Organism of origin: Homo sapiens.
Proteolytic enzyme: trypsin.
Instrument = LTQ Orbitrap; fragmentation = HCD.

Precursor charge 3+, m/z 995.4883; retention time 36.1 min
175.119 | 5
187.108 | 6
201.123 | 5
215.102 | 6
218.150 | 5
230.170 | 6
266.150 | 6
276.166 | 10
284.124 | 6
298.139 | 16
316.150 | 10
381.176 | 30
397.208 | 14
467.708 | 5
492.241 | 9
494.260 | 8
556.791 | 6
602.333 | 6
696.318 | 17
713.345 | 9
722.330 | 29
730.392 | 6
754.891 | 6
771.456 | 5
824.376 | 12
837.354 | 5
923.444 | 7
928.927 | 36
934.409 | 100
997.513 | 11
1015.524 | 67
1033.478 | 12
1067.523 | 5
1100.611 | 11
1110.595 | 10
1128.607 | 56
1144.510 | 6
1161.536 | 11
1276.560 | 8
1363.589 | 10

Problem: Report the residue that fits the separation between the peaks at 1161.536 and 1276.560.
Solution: It works out to 115.024, which fits aspartate (D) (residue mass 115.027).

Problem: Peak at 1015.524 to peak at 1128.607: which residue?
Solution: Taking the difference yields 113.083, in agreement with leucine or isoleucine (L/I), residue mass 113.084.

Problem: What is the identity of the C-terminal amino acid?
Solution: Arginine, R.

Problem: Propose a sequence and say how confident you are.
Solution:
- EGVQK(+229.16)EDIPPADLSDQVPDTESETR | 0.99

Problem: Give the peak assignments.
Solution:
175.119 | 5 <y1>
187.108 | 6 <?>
201.123 | 5 <internal LS>
215.102 | 6 <?>
218.150 | 5 <?>
230.170 | 6 <tag ion>
266.150 | 6 <internal PPA>
276.166 | 10 <y2>
284.124 | 6 <internal PAD>
298.139 | 16 <internal DLS-H2O>
316.150 | 10 <internal DLS>
381.176 | 30 <internal PPAD>
397.208 | 14 <internal PADL>
467.708 | 5 <y8 2+>
492.241 | 9 <y4>
494.260 | 8 <internal PPADL>
556.791 | 6 <?>
602.333 | 6 <internal K(+229.16)ED>
696.318 | 17 <?>
713.345 | 9 <?>
722.330 | 29 <y6>
730.392 | 6 <internal QK(+229.16)ED>
754.891 | 6 <b12 2+>
771.456 | 5 <b5>
824.376 | 12 <?>
837.354 | 5 <y7>
923.444 | 7 <?>
928.927 | 36 <y17 2+>
934.409 | 100 <y8>
997.513 | 11 <b7-H2O>
1015.524 | 67 <b7>
1033.478 | 12 <y9>
1067.523 | 5 <?>
1100.611 | 11 <a8>
1110.595 | 10 <b8-H2O>
1128.607 | 56 <b8>
1144.510 | 6 <y10-NH3>
1161.536 | 11 <y10>
1276.560 | 8 <y11>
1363.589 | 10 <y12>